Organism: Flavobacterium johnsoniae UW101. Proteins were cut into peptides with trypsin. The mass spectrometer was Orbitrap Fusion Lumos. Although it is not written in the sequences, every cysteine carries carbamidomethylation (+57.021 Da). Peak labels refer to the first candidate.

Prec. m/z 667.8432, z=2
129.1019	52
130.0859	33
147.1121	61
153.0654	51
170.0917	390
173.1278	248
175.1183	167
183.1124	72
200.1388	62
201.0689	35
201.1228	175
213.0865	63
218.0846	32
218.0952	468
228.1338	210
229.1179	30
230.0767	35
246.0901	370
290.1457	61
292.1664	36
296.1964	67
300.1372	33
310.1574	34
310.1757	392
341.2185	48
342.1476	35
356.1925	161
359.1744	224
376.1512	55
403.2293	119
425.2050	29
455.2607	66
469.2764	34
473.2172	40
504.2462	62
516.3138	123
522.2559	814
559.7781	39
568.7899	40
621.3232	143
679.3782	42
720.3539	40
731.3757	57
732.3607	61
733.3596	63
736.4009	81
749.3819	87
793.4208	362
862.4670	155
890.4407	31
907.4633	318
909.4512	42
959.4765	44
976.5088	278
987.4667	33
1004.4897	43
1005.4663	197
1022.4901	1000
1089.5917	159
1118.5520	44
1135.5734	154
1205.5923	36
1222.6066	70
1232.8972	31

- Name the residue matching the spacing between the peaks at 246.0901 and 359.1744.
  Spacing 113.0843 -> leucine or isoleucine (L/I), residue mass 113.0841.

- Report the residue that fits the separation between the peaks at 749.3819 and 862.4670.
  They sit 113.0851 apart, and that matches leucine or isoleucine (L/I) (residue mass 113.0841).

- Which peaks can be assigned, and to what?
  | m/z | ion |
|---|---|
| 147.1121 | y1 +K |
| 310.1757 | y2 +Y |
| 425.2050 | y3 +D |
| 522.2559 | y4 +P |
| 621.3232 | y5 +V |
| 749.3819 | y6 +Q |
| 862.4670 | y7 +L |
| 976.5088 | y8 +N |
| 1089.5917 | y9 +I |
| 246.0901 | b2 +NM |
| 359.1744 | b3 +I |
| 473.2172 | b4 +N |
| 129.1019 | y1-H2O |
| 130.0859 | y1-NH3 |
| 292.1664 | y2-H2O |
| 504.2462 | y4-H2O |
| 731.3757 | y6-H2O |
| 732.3607 | y6-NH3 |
| 959.4765 | y8-NH3 |
| 342.1476 | b3-NH3 |
| 218.0952 | a2 |
| 200.1388 | internal IN-CO |
| 213.0865 | internal PD |
| 228.1338 | internal IN |
| 341.2185 | internal INL |
| 356.1925 | internal NLQ |
| 376.1512 | internal PDY |
| 455.2607 | internal NLQV |
| 469.2764 | internal INLQ |

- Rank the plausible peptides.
  NMINLQVPDYK, firm

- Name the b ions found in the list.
  b2, b3 and b4.

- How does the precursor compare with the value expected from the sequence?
  Taking 667.8423 as the calculated m/z, the error equals +1.4 ppm.

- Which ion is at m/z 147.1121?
  m/z 147.1121, ion y1, the last residue (K), charge 1+.

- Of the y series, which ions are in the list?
  y1, y2, y3, y4, y5, y6, y7, y8 and y9.